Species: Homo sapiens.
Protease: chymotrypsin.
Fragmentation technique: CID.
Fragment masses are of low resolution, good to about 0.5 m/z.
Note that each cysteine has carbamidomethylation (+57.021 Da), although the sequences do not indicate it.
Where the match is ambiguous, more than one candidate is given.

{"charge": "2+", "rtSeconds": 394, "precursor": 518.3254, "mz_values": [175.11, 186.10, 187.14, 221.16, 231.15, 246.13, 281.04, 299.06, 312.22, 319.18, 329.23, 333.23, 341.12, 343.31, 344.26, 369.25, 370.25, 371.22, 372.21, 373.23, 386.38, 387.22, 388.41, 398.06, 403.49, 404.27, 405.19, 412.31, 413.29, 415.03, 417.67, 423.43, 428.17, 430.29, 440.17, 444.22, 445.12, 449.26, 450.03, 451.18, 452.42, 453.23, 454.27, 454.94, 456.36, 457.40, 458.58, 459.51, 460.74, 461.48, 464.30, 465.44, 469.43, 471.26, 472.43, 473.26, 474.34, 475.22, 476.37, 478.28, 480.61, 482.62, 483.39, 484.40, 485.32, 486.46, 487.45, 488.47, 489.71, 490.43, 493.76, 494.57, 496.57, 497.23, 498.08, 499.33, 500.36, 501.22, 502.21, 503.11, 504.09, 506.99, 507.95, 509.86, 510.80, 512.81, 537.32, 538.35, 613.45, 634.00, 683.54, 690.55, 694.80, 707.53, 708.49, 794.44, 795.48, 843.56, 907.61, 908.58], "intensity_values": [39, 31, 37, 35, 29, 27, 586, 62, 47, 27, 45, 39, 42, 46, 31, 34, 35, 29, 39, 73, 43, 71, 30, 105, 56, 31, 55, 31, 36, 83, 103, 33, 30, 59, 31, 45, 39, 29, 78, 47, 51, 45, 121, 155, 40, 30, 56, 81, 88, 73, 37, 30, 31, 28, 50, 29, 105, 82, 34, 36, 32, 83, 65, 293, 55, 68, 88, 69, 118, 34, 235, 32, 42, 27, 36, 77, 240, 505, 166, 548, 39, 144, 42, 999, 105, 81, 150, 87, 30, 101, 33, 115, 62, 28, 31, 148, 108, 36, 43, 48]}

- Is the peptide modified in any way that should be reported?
  No, nothing to report.

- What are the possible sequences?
  KLSGLPKHR, probability 99%

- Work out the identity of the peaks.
  y1 175.11
y3 440.17
y4 537.32
y7 794.44
y7++ 398.06
y8 907.61
y8++ 454.27
b3 329.23
b4 386.38
b5 499.33
b4-NH3 369.25
b8-H2O 843.56

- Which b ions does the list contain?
  b3, b4 and b5.